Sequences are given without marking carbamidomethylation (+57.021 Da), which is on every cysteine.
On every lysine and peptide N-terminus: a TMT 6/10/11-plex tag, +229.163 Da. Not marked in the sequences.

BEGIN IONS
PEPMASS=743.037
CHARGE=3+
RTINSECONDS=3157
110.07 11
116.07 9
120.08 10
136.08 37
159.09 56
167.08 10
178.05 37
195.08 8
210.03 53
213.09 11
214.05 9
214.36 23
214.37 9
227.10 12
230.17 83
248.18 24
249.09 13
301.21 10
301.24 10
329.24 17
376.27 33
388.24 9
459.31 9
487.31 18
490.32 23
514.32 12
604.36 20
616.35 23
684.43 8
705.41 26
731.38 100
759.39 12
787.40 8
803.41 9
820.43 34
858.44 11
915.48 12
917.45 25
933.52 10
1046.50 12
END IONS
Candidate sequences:
- ASVEDWETM(ox)IDTNNK | almost certain
Formula: C89[13C]8H153N21[15N]2O34S
Bond coverage: 13 of 14
Measured neutral mass: 2226.089 Da
Peak identities: y_1 (376.27), y_2 (490.32), y_3 (604.36), y_4 (705.41), y_5 (820.43), y_6 (933.52), b_1 (301.21), b_2 (388.24), b_3 (487.31), b_4 (616.35), b_5 (731.38), b_6 (917.45), b_7 (1046.50), y_5-NH3 (803.41), a_3 (459.31), int(TM(ox)) (249.09), Imm-W (159.09), tag ion (230.17)

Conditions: Proteins were proteolysed with trypsin.